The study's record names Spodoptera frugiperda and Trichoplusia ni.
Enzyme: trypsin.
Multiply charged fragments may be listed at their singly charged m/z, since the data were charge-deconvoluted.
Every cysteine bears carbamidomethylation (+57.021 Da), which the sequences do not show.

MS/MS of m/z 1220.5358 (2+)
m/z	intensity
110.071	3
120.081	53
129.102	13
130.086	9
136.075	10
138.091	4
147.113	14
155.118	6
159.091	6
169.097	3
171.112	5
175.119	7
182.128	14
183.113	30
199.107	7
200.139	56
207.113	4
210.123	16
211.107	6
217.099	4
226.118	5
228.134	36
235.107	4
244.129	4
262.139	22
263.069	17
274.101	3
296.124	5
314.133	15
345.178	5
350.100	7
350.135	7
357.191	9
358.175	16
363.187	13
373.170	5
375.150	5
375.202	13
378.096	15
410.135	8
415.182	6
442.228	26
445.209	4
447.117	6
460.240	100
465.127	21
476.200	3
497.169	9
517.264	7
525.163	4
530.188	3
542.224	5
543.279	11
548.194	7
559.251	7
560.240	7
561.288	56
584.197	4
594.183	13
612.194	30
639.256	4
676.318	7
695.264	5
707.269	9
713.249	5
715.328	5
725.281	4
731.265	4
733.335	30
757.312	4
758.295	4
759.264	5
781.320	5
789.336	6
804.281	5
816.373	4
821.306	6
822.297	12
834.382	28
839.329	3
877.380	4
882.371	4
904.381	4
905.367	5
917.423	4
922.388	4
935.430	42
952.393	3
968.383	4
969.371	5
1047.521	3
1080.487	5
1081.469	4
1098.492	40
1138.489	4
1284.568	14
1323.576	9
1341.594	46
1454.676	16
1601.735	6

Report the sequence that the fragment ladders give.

Neutral precursor mass: 2439.057 Da, from m/z 1220.5358 at charge 2+.

y ions read from the C-terminal end; the starting point is water plus a proton (19.018):
y1 147.113: +128.095 = K
y2 262.139: +115.026 = D
y3 363.187: +101.048 = T
y4 460.240: +97.053 = P
y5 561.288: +101.048 = T
y6 676.318: +115.030 = D
y7 733.335: +57.017 = G
y8 834.382: +101.047 = T
y9 935.430: +101.048 = T
y10 1098.492: +163.062 = Y
y11 1284.568: +186.076 = W
y12 1341.594: +57.026 = G
y13 1454.676: +113.082 = L/I
y14 1601.735: +147.059 = F
MH+ exceeds the last y ion by 838.33, corresponding to a stretch that the mass alone does not identify

b series, N-terminal end first, starting from the mass of a proton (1.007):
b2 228.134: +227.127 = a gap that may be A + R, or L/I + N, or Q + V (this step gives no order)
b3 375.202: +147.068 = F
b? 839.329: +464.127 = a stretch that the mass alone does not identify

That gives <227.127>F<464.127>FLGWYTTGDTPTDK; these steps do not settle the rest. L = Leu or Ile.

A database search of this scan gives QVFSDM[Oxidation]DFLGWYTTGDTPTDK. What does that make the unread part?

Gap 227.127 -> QV (227.127)
Gap 464.127 -> SDM[Oxidation]D (464.121)
The peptide's calculated mass is 2439.058 Da.

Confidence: secure, 99%
Fragment assignments: {"imm F": 120.081, "y1-H2O+": 129.102, "y1-NH3+": 130.086, "imm Y": 136.075, "y1+": 147.113, "imm W": 159.091, "int(LG)": 171.112, "int(TP)": 199.107, "a2+": 200.139, "int(FS-CO)": 207.113, "b2-H2O+": 210.123, "b2-NH3+": 211.107, "int(FS-H2O)": 217.099, "b2+": 228.134, "int(FS)": 235.107, "y2-H2O+": 244.129, "y2+": 262.139, "int(DM[Oxidation])": 263.069, "int(TGD)": 274.101, "int(DTP-H2O)": 296.124, "int(DTP)": 314.133, "y3-H2O+": 345.178, "int(SDM[Oxidation])": 350.100, "int(FSD)": 350.135, "b3-H2O+": 357.191, "b3-NH3+": 358.175, "y3+": 363.187, "int(TTGD)": 375.150, "b3+": 375.202, "int(DM[Oxidation]D)": 378.096, "int(M[Oxidation]DF)": 410.135, "int(DTPT)": 415.182, "y4-H2O+": 442.228, "b4-NH3+": 445.209, "y4+": 460.240, "int(SDM[Oxidation]D)": 465.127, "int(FSDM[Oxidation])": 497.169, "int(DM[Oxidation]DF)": 525.163, "y5-H2O+": 543.279, "b5-H2O+": 559.251, "b5-NH3+": 560.240, "y5+": 561.288, "y6+": 676.318, "b6-NH3+": 707.269, "y7-H2O+": 715.328, "y7+": 733.335, "y8-H2O+": 816.373, "b7-H2O+": 821.306, "b7-NH3+": 822.297, "y8+": 834.382, "b7+": 839.329, "y9-H2O+": 917.423, "b8-CH4SO+": 922.388, "y9+": 935.430, "b8-H2O+": 968.383, "b8-NH3+": 969.371, "y10-H2O+": 1080.487, "b9-H2O+": 1081.469, "y10+": 1098.492, "b10-H2O+": 1138.489, "y11+": 1284.568, "y12-H2O+": 1323.576, "y12+": 1341.594, "y13+": 1454.676, "y14+": 1601.735}